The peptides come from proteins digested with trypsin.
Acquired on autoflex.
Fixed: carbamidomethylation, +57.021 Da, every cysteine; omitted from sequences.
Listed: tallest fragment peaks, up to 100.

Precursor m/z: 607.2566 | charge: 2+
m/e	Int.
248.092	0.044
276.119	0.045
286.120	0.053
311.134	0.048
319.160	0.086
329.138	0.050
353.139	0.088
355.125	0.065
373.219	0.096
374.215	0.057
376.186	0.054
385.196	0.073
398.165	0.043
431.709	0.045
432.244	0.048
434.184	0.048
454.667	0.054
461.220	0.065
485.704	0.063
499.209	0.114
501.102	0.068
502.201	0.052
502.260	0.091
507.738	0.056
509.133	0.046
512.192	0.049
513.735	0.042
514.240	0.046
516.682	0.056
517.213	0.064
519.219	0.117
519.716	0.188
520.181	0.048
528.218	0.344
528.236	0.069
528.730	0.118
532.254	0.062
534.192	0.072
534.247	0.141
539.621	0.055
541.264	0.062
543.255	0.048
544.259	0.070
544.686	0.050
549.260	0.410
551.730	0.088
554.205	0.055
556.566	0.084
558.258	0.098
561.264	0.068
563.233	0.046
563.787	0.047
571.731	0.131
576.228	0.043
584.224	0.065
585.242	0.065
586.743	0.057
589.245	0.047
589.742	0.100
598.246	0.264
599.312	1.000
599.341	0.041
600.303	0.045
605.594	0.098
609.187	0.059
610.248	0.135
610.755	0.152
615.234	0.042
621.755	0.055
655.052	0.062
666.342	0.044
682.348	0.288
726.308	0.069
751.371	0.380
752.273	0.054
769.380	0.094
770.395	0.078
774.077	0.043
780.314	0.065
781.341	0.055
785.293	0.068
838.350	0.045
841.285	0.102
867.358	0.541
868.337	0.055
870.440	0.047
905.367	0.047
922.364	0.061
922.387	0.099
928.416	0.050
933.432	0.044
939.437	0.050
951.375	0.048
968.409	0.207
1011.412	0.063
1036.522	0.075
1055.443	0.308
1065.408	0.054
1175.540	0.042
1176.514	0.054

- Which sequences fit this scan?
  #1 ASSTST(+79.97)PEPTR (98%)

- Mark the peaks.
  int SST	276.119
y3	373.219
y7-H3PO4^2	385.196
b5	434.184
y4	502.260
y9-H2O^2	519.219
y9-NH3^2	519.716
y9^2	528.218
y10-NH3^2	563.233
y10^2	571.731
parent-H2O^2	598.246
y5	599.312
y6-H3PO4	682.348
y7-H3PO4	769.380
y6	780.314
b8	841.285
y7	867.358
y8-H3PO4	870.440
y8-NH3	951.375
y8	968.409
y9	1055.443

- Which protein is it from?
  Protein enabled homolog (ENAH, Q8N8S7), residues 484 to 494.

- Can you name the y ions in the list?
  y3, y4, y5, y6, y7, y8, y9 and y10.

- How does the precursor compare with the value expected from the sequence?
  The theoretical value, m/z 607.2585, yields a relative error of -3.1 ppm.

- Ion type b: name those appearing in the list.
  b5 and b8.